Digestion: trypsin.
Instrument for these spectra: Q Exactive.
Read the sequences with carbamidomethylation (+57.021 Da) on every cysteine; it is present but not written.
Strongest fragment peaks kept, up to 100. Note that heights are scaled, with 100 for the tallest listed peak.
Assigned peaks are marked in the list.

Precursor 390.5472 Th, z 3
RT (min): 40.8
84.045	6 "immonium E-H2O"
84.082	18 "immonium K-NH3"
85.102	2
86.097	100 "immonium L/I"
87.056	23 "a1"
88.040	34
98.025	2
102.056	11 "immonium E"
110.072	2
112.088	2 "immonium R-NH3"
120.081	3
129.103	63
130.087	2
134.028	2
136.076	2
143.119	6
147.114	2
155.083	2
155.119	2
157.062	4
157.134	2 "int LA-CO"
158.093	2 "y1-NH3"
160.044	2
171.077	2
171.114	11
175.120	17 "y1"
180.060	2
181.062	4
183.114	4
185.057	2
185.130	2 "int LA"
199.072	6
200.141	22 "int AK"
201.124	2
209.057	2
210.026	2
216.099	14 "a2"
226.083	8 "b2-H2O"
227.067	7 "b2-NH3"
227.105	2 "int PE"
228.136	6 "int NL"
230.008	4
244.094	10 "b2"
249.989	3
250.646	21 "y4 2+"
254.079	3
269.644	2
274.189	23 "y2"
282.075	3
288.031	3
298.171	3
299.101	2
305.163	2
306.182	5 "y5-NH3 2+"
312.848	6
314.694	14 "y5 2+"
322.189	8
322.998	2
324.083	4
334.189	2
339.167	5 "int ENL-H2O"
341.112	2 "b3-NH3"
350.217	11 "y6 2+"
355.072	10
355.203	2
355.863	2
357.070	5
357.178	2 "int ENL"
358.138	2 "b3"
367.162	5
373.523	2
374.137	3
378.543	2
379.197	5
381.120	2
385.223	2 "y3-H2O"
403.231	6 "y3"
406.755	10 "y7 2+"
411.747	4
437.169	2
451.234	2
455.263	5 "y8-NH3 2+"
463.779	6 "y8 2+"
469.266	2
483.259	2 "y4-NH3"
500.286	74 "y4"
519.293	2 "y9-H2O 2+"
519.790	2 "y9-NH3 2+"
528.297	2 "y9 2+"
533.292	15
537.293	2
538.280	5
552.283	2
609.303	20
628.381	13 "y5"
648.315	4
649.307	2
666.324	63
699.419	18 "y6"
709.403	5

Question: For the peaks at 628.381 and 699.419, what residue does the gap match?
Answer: The gap is 71.038, which matches alanine (A), residue mass 71.037.

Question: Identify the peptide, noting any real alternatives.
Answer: NENLAKPEVR
Posterior probability: 0.99

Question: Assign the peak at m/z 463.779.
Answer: At m/z 463.779 the ion is y8 2+, which denotes the last 8 residues (NLAKPEVR), charge 2+.

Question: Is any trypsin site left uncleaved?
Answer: No missed sites.

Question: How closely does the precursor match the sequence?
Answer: Theory gives m/z 390.5473; the error is then -0.2 ppm.